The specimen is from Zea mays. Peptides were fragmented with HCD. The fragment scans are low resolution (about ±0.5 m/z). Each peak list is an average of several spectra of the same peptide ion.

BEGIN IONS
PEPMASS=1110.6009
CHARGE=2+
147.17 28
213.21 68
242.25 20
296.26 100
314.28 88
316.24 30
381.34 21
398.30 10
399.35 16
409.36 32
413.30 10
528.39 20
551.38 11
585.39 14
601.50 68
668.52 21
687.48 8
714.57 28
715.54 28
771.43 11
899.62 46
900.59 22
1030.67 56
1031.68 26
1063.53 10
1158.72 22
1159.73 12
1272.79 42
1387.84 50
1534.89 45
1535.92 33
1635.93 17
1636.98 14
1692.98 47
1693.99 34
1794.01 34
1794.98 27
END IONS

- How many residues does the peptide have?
  Its length is 20 residues.

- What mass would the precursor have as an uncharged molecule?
  2219.187 Da, from (m/z − 1.00728) × 2.

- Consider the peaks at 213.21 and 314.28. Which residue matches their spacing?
  The match is threonine (T): gap 101.07, residue mass 101.05.

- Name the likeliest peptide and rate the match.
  {"LVTITGTFDNQMNAIDLILK": "99%"}

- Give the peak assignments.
  147.17 y1, 601.50 y5, 714.57 y6, 899.62 y8, 1030.67 y9, 1158.72 y10, 1272.79 y11, 1387.84 y12, 1534.89 y13, 1635.93 y14, 1692.98 y15, 1794.01 y16, 213.21 b2, 314.28 b3, 528.39 b5, 585.39 b6, 242.25 y2-H2O, 296.26 b3-H2O, 409.36 b4-H2O, 668.52 b7-H2O, 399.35 a4, 900.59 y8 isotope, 1031.68 y9 isotope, 1159.73 y10 isotope, 1535.92 y13 isotope, 1636.98 y14 isotope, 1693.99 y15 isotope, 1794.98 y16 isotope

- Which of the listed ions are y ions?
  y1, y5, y6, y8, y9, y10, y11, y12, y13, y14, y15 and y16.